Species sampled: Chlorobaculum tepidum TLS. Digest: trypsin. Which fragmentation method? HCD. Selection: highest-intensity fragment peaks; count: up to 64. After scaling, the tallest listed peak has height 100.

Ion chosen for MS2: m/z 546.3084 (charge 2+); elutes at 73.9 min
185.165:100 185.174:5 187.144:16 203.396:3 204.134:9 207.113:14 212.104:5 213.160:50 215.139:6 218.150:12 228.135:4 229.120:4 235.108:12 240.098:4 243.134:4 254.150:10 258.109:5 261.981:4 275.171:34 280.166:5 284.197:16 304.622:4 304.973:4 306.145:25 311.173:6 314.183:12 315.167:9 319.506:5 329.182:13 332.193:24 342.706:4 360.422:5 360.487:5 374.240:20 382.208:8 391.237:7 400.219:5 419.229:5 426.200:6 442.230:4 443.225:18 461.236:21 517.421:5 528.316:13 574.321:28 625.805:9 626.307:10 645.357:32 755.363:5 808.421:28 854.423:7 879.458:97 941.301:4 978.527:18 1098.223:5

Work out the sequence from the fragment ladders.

Charge 2+ and m/z 546.3084 put the neutral mass of the precursor at 1090.602 Da.

Series: y; read from: C-terminus; start: water plus a proton (19.018):
y2 204.134: +185.116 = maybe G + K; order not shown
y3 332.193: +128.059 = Q
y4 461.236: +129.043 = E
y5 574.321: +113.085 = L/I
y6 645.357: +71.036 = A
y7 808.421: +163.064 = Y
y8 879.458: +71.037 = A
y9 978.527: +99.069 = V
How far from the last y ion to MH+? 113.08 = L/I

b series | from N-terminus | start H+ (1.007):
b2 213.160: +212.153 = maybe L/I + V; order not shown
b3 284.197: +71.037 = A

The steps fix LVAYALEQ[185.116], where a mass stands for residues that they leave open. Read L as L or I.

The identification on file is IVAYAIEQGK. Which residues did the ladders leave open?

185.116 = GK (calculated 185.116)
Calculated mass 1090.602 Da; observed 1090.602 Da.

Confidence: near certain
Peak annotations: 185.165 is a2, 879.458 is y8, 213.160 is b2, 645.357 is y6, 574.321 is y5, 808.421 is y7, 306.145 is internal-AYA, 332.193 is y3, 461.236 is y4, 978.527 is y9, 443.225 is y4-H2O, 284.197 is b3, 207.113 is internal-AY-CO, 314.183 is y3-H2O, 235.108 is internal-AY, 315.167 is y3-NH3, 204.134 is y2, 215.139 is internal-IE-CO, 419.229 is internal-AYAI, 258.109 is internal-EQ, 442.230 is internal-AIEQ, 240.098 is internal-EQ-H2O, 243.134 is internal-IE